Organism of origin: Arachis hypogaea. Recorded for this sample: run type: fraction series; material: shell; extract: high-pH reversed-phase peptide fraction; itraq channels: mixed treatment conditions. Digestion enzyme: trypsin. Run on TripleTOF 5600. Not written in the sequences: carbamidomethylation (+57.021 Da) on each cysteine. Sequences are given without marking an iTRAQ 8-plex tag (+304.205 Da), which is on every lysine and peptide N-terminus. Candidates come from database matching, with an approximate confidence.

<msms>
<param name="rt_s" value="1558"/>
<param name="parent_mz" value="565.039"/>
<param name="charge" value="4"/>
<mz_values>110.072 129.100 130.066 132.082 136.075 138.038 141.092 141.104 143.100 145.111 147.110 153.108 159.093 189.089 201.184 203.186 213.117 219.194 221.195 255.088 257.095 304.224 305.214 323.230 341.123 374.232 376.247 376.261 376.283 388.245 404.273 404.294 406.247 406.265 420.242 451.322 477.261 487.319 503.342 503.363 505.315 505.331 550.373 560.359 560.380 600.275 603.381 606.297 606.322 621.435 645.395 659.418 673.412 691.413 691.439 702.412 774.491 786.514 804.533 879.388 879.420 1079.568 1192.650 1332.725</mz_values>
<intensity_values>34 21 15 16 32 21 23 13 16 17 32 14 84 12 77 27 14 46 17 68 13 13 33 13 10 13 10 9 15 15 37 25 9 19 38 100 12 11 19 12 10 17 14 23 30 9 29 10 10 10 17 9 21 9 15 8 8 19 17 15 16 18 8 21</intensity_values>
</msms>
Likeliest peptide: N(deam)GETGDWIGTFEGHK
Conf.: almost certain, 99%
Modifications: deamidation on N1 | Molecular formula: C86[13C]14H149N25[15N]2O32 | Calculated monoisotopic mass: 2256.1272 Da | Share of listed intensity explained: 24% | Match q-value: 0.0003 | Source protein: Serine-threonine kinase receptor-associated protein (Ahy_A01g000403, A0A444WXJ6) | Protein positions: 47-61 | Neutral mass: 2256.127 Da
Peaks accounted for: 451.322 y1 +K, 645.395 y3 +GH, 1079.568 y7, 1192.650 y8 +I, 420.242 b1 +N(deam), 477.261 b2 +G, 606.297 b3 +E, 879.388 b6 +TGD, 110.072 immonium H, 159.093 immonium W